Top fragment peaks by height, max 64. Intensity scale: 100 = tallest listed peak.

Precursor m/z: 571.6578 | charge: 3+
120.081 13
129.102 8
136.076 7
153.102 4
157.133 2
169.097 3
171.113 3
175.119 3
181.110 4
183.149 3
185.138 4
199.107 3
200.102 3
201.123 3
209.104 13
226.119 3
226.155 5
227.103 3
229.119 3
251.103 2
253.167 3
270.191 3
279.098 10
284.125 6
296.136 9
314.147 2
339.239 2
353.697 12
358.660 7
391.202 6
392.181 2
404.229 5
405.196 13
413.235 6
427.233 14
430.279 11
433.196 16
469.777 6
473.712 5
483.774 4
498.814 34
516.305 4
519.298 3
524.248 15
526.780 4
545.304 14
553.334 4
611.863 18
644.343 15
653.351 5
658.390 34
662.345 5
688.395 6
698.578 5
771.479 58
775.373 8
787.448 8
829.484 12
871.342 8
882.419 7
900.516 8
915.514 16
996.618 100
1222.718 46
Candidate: YDLVPEPKIIDAALR (99%)
Calculated mass: 1711.9509 Da; Explained intensity: 54%; Cleavages seen: 9 of 14; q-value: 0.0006; Source protein: Cytochrome c oxidase subunit 5A, mitochondrial (Cox5a, P12787); Organism: Mus musculus; Peptide ends: one end was not made by the enzyme; Stretches of unproven order: Y1-D2, P5-E6, P7-K8, A12-L14
Ions assigned:
- 136.076: imm. Y
- 175.119: y1+
- 199.107: internal-PE-CO
- 201.123: internal-DL-CO
- 226.155: internal-PK
- 227.103: internal-PE
- 229.119: internal-DL
- 251.103: a2+
- 270.191: y2-H2O+
- 279.098: b2+
- 339.239: internal-PKI
- 392.181: b3+
- 430.279: y4+
- 498.814: y9++
- 545.304: y5+
- 611.863: y11++
- 658.390: y6+
- 771.479: y7+
- 996.618: y9+
- 1222.718: y11+

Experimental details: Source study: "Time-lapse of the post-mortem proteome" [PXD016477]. Sample origin: Mus musculus. Sample details: strain: CBB6F1; material: mandible (dentary); genotype: wild type; treatment: post-mortem at 21 °C; time: 24 h post-mortem. Protease for the digest: trypsin. Acquired on Q Exactive.